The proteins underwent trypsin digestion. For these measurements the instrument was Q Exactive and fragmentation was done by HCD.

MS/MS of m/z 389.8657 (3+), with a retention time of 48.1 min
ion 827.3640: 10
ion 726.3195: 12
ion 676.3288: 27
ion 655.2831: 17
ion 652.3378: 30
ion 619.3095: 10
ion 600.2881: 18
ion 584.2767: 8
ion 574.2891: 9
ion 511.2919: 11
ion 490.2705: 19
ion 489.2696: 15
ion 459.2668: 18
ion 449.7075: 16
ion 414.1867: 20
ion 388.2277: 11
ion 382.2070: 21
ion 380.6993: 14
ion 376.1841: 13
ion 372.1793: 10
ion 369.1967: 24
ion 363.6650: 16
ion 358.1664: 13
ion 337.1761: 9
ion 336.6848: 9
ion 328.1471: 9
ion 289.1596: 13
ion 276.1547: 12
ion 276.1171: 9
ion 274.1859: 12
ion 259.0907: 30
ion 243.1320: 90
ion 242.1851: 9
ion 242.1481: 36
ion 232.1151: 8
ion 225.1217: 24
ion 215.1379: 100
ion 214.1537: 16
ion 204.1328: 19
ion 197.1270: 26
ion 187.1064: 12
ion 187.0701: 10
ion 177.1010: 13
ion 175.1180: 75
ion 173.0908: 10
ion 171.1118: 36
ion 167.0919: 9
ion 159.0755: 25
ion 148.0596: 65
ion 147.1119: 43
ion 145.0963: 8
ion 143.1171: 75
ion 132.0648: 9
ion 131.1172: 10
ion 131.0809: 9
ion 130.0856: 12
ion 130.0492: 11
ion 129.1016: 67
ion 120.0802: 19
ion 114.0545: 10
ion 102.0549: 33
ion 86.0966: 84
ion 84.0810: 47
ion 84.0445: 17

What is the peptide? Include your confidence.
AVVATAGNDH(cam)R - 90%

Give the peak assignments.
143.1171 (a2) | 171.1118 (b2) | 175.1180 (y1) | 242.1851 (a3) | 328.1471 (y5 2+) | 363.6650 (y6 2+) | 369.1967 (y2) | 414.1867 (y7 2+) | 449.7075 (y8 2+) | 655.2831 (y5) | 726.3195 (y6) | 827.3640 (y7)